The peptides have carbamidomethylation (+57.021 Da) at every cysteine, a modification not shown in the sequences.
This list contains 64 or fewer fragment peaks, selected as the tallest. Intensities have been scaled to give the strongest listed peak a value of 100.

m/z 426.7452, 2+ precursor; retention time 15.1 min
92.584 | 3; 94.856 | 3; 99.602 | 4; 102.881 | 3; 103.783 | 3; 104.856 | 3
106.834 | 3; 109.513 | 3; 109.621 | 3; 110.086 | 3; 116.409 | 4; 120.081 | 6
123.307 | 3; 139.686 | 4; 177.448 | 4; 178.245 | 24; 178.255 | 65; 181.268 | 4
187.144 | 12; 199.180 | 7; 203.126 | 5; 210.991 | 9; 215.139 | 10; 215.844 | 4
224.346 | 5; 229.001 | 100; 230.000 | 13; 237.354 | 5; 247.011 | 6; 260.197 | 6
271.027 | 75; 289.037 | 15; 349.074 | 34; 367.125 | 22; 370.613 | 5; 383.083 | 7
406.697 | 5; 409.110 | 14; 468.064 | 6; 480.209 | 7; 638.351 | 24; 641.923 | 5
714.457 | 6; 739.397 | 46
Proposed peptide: LTSQYIK
Confidence: moderate, 80%
Measured neutral mass: 851.476 Da
Matched peaks:
92.584 | 3 <none>; 94.856 | 3 <none>; 99.602 | 4 <none>; 102.881 | 3 <none>; 103.783 | 3 <none>; 104.856 | 3 <none>
106.834 | 3 <none>; 109.513 | 3 <none>; 109.621 | 3 <none>; 110.086 | 3 <none>; 116.409 | 4 <none>; 120.081 | 6 <none>
123.307 | 3 <none>; 139.686 | 4 <none>; 177.448 | 4 <none>; 178.245 | 24 <none>; 178.255 | 65 <none>; 181.268 | 4 <none>
187.144 | 12 <a2>; 199.180 | 7 <none>; 203.126 | 5 <none>; 210.991 | 9 <none>; 215.139 | 10 <b2>; 215.844 | 4 <none>
224.346 | 5 <none>; 229.001 | 100 <none>; 230.000 | 13 <none>; 237.354 | 5 <none>; 247.011 | 6 <none>; 260.197 | 6 <y2>
271.027 | 75 <none>; 289.037 | 15 <none>; 349.074 | 34 <none>; 367.125 | 22 <none>; 370.613 | 5 <none>; 383.083 | 7 <none>
406.697 | 5 <none>; 409.110 | 14 <none>; 468.064 | 6 <none>; 480.209 | 7 <none>; 638.351 | 24 <y5>; 641.923 | 5 <none>
714.457 | 6 <none>; 739.397 | 46 <y6>

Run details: Origin (species): Homo sapiens. Protease for the digest: trypsin. Data were collected with HCD fragmentation on Orbitrap Fusion Lumos.